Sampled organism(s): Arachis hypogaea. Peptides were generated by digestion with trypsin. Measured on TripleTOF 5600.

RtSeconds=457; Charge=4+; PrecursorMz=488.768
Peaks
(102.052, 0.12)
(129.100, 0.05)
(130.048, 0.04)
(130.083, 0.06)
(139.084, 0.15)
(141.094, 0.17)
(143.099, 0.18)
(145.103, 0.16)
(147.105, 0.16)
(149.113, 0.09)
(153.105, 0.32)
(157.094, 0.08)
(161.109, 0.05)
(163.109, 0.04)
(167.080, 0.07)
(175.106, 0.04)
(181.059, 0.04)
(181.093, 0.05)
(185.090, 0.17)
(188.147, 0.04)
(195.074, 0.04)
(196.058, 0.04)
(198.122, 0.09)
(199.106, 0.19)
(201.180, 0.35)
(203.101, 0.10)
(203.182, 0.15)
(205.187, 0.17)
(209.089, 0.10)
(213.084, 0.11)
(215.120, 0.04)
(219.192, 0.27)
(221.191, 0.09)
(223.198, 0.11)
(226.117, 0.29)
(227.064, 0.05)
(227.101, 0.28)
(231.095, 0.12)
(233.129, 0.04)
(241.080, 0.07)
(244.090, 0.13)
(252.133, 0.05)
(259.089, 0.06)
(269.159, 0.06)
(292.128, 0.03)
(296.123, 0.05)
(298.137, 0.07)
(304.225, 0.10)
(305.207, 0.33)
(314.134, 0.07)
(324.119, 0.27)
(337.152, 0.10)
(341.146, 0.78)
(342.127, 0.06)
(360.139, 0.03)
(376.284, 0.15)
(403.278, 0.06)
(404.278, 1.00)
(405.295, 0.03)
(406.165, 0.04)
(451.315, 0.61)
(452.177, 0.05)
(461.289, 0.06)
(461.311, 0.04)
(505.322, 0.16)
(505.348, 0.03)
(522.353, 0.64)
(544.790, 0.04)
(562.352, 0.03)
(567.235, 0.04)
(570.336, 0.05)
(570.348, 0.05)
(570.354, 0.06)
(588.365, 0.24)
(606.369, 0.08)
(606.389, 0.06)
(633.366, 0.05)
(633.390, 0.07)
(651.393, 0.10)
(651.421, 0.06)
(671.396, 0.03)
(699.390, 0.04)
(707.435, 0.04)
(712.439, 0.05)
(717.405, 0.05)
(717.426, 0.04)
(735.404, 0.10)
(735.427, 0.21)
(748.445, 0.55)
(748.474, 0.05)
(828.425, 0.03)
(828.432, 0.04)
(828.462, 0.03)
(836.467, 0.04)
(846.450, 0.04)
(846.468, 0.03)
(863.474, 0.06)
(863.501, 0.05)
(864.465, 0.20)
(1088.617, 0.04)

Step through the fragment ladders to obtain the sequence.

The precursor ion (m/z 488.768, charge 4+) has a neutral mass of 1951.043 Da.

Reading the y ions from the C-terminus, with water plus a proton (19.018) as the start:
y1 451.315: +432.297 = K(+304.21)
y2 522.353: +71.038 = A
y3 651.393: +129.040 = E
y4 748.445: +97.052 = P
y5 863.474: +115.029 = D
Last y ion to whole peptide (MH+): 1088.58 = an unresolved gap

b series from the N-terminal end, starting value H+ (1.007):
b1 404.278: +403.271 = V with the terminal +304.21
b2 505.322: +101.044 = T
b3 606.369: +101.047 = T
b4 735.427: +129.058 = E
b5 864.465: +129.038 = E

Across the two ladders, b 864.465 to the complement of y 863.474: 225.12 = a gap that fits P + Q (order open)

Combined: [+304.2054]-VTTEE[225.12 Da]DPEAK[+304.2054]. These steps give only the mass of each gap.

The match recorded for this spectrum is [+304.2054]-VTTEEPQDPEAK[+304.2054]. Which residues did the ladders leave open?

- PQ: calculated 225.111, observed 225.12
Calculated mass 1951.036 Da; observed 1951.043 Da.

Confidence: almost certain, 99%
Interpreted peaks: internal PEA (298.137) | internal DPE-H2O (324.119) | internal PQD (341.146) | internal DPE (342.127) | internal TEE (360.139) | a1 (376.284) | b1 (404.278) | y1 (451.315) | b2 (505.322) | y2 (522.353) | y7^2+ (544.790) | internal PQDPE (567.235) | b3-H2O (588.365) | b3 (606.369) | y3-H2O (633.390) | y3 (651.393) | b4-H2O (717.405) | b4 (735.427) | y4 (748.445) | b5-H2O (846.450) | y5 (863.474) | b5 (864.465)